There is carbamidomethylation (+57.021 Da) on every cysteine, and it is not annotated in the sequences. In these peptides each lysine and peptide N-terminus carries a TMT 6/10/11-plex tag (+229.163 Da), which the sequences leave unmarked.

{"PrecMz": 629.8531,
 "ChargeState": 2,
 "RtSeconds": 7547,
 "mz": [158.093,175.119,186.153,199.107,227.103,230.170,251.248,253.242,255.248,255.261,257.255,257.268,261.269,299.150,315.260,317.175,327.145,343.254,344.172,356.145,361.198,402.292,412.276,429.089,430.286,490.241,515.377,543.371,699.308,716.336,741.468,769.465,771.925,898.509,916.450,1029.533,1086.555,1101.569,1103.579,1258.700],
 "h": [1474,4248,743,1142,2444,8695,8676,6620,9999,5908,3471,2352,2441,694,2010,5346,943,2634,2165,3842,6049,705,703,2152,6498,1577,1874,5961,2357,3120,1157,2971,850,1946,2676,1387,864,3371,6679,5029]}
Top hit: LSLPEEWR (secure, 99%)
Chemical formula: C55[13C]4H92N13[15N]O16 | Error: -0.3 ppm | Matched intensity: 51% | Bond coverage: 6 of 7
Identified fragments:
y1-NH3+ 158.093
y1+ 175.119
intact tag 230.170
a1+ 315.260
b1+ 343.254
y2-NH3+ 344.172
internal-PEE 356.145
y2+ 361.198
a2+ 402.292
b2-H2O+ 412.276
b2+ 430.286
y3+ 490.241
a3+ 515.377
b3+ 543.371
y5-NH3+ 699.308
y5+ 716.336
a5+ 741.468
b5+ 769.465
b6+ 898.509
y7+ 916.450
precursor+ 1258.700

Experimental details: The sample derives from Cyprinodon variegatus. Sample details: run type: fraction series; material: liver; sex: male; TMT mix: 5 ethinyl estradiol 100 ng/L pools and 5 solvent control (DMSO) pools; time: 7 days exposure. Protease for the digest: trypsin. What were the spectra measured on? LTQ Orbitrap Elite.